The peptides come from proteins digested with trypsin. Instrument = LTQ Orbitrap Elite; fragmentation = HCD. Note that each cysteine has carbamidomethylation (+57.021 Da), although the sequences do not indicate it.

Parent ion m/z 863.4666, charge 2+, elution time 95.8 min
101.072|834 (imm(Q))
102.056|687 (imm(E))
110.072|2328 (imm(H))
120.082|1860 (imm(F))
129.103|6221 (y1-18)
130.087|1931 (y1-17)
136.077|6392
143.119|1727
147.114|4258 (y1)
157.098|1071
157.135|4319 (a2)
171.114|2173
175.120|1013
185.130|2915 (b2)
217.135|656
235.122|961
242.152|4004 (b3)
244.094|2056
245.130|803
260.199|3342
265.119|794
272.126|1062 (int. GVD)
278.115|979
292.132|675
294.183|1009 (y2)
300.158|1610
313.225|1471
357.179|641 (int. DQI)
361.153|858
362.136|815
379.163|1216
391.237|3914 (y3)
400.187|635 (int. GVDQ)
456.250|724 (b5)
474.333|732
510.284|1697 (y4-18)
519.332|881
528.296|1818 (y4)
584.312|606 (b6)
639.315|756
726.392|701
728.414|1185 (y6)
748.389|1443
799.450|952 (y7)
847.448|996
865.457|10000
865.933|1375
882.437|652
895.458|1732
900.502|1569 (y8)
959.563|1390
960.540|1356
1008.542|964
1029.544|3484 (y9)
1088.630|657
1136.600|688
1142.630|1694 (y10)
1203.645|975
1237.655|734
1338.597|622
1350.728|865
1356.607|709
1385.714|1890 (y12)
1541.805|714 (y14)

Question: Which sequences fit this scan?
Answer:
  AIGVDQIETASIHPFK (prob. 99%)

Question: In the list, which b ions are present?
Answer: b2, b3, b5 and b6.

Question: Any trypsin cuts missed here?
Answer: The peptide contains none.